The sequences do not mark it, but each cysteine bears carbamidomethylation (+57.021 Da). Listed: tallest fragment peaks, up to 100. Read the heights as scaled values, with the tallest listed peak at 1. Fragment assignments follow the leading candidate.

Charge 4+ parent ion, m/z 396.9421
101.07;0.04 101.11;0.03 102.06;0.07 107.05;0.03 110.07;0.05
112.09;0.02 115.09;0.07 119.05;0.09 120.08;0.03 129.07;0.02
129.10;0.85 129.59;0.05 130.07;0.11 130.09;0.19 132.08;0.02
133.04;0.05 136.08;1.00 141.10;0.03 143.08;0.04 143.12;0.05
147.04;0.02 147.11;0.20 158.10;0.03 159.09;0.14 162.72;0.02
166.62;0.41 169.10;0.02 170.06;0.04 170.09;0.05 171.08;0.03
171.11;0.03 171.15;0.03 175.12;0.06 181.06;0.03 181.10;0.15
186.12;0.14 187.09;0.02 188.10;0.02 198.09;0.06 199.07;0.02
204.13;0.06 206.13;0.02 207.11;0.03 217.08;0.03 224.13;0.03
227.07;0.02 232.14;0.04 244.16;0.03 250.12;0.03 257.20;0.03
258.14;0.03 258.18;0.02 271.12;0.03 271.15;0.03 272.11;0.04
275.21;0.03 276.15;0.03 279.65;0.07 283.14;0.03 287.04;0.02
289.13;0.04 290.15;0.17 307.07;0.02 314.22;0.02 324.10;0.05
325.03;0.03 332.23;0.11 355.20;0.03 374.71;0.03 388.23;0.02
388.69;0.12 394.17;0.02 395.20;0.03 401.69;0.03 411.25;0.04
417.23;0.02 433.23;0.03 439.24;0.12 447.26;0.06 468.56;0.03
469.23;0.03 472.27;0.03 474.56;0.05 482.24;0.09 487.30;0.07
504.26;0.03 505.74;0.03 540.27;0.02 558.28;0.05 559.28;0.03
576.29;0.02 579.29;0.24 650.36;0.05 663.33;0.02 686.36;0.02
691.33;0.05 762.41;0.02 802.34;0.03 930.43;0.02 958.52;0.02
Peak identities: 147.11 is y1 +K; 275.21 is y2 +K; 332.23 is y3 +G; 166.62 is y3++; 447.26 is y4 +D; 224.13 is y4++; 576.29 is y5 +E; 691.33 is y6 +D; 474.56 is y11+++; 324.10 is b2 +YC; 129.10 is y1-H2O; 130.09 is y1-NH3; 257.20 is y2-H2O; 258.18 is y2-NH3; 129.59 is y2-NH3++; 314.22 is y3-H2O; 158.10 is y3-NH3++; 558.28 is y5-H2O; 279.65 is y5-H2O++; 401.69 is y7-NH3++; 417.23 is internal CKK; 101.07 is imm Q; 101.11 is imm K; 102.06 is imm E; 133.04 is imm C(cam); 136.08 is imm Y; 159.09 is imm W
Assignment: YCKKWQDEDGKK [high, 99%]
Modified residues: only the fixed ones; Elemental formula: C69H105N19O22S; Explained intensity: 53%; Bonds covered: 8 of 11; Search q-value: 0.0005; Neutral mass: 1583.739 Da

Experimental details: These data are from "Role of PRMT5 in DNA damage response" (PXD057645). Sample origin: Homo sapiens. Cleaved with trypsin. Fragmentation: HCD; instrument: Orbitrap Exploris 240.